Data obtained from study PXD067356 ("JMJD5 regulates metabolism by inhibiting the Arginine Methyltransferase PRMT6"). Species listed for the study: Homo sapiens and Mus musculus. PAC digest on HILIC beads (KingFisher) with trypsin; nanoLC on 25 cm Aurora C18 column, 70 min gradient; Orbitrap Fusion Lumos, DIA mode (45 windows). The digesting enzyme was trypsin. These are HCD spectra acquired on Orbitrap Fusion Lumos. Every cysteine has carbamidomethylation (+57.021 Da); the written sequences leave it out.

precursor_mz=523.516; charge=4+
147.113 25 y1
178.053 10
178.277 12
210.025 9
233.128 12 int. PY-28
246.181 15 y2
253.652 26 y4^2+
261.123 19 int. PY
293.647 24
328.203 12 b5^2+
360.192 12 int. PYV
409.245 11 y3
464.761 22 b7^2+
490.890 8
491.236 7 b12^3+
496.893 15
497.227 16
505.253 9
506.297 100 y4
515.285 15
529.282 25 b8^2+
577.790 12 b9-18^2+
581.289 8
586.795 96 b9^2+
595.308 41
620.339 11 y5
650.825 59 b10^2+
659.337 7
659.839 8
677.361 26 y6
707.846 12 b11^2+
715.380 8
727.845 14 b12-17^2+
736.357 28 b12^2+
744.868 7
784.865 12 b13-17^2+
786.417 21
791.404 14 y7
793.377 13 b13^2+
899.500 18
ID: RQTLRLCEDQNGNPYVK - 0.99
Modifications: only the fixed ones | Formula: C87H143N29O29S | Bonds covered: 11 of 16 | Precursor neutral mass: 2090.035 Da | Order not fixed by the main ion series: R1-R5, L6-C7